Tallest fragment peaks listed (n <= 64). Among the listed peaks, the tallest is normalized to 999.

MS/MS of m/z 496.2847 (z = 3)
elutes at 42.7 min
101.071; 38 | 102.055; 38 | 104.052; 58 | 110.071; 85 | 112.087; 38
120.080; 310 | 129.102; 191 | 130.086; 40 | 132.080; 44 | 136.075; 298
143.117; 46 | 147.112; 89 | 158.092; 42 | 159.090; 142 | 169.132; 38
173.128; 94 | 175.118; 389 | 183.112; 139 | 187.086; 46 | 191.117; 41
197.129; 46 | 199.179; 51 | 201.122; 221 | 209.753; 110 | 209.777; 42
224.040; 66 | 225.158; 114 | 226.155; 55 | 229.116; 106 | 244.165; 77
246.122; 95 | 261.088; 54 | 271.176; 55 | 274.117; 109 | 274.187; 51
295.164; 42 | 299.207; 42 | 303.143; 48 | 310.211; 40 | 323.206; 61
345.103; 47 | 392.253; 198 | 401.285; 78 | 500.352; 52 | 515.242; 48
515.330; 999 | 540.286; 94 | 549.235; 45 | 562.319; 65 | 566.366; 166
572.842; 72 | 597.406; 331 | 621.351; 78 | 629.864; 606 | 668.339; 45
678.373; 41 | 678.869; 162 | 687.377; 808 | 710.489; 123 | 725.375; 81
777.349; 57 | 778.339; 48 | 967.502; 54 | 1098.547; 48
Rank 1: LDNDYRIPVLIR [very strong, 99%]
Modified residues: none | Chemical formula: C67H111N19O19 | Theoretical neutral mass: 1485.8304 Da | Error: +1.3 ppm | Bond coverage: 9 of 11 | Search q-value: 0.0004 | Order not shown by the fragments: Y5-R6
Fragment matches: 112.087 imm(R-NH3); 136.075 imm(Y); 158.092 y(1)-NH3; 169.132 internal-PV-CO; 175.118 y(1); 197.129 internal-PV; 201.122 a(2); 229.116 b(2); 271.176 y(2)-NH3; 299.207 y(5)²⁺; 310.211 internal-IPV; 345.103 internal-DND; 401.285 y(3); 500.352 y(4); 515.330 y(8)²⁺; 549.235 internal-NDYR; 572.842 y(9)²⁺; 597.406 y(5); 621.351 y(10)-NH3²⁺; 629.864 y(10)²⁺; 678.373 y(11)-H2O²⁺; 678.869 y(11)-NH3²⁺; 687.377 y(11)²⁺; 710.489 y(6); 777.349 b(6)

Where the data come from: The digest was prepared with trypsin. The spectra were recorded on Q Exactive HF.